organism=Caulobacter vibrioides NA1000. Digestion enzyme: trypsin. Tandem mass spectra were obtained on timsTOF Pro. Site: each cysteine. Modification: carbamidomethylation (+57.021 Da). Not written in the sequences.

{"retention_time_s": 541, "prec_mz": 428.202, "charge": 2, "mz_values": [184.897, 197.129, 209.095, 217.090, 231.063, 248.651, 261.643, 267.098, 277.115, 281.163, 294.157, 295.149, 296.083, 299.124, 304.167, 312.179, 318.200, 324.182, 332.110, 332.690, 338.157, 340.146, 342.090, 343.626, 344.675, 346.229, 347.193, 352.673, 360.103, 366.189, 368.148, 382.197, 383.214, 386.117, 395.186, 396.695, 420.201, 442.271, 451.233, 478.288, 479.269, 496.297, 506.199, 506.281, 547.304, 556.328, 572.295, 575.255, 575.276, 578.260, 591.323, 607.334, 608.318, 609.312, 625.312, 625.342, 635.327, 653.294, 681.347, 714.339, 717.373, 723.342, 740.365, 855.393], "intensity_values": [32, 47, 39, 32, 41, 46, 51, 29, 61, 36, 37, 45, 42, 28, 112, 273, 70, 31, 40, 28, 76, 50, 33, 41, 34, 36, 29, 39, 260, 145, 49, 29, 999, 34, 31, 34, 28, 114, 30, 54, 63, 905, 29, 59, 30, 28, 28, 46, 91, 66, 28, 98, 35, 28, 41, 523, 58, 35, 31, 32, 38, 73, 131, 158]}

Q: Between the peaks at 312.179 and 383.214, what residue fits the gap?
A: The gap amounts to 71.035; the matching residue is alanine (A) at residue mass 71.037.

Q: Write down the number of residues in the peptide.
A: It contains 7 residues.

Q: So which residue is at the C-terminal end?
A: Arginine (R)

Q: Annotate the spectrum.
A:
* 231.063 = b2
* 248.651 = y4++
* 295.149 = y2-NH3
* 304.167 = y5-H2O++
* 312.179 = y2
* 332.110 = a3
* 342.090 = b3-H2O
* 360.103 = b3
* 366.189 = y3-NH3
* 383.214 = y3
* 478.288 = y4-H2O
* 479.269 = y4-NH3
* 496.297 = y4
* 607.334 = y5-H2O
* 608.318 = y5-NH3
* 625.342 = y5
* 723.342 = y6-NH3
* 740.365 = y6
* 855.393 = precursor

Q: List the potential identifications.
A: DDELAHR (0.99)

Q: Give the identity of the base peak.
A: m/z 383.214 corresponds to y3, i.e. the last 3 residues (AHR), charge 1+.

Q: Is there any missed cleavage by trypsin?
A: It has none.

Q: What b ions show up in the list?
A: b2 and b3.

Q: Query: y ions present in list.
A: y2, y3, y4, y5 and y6.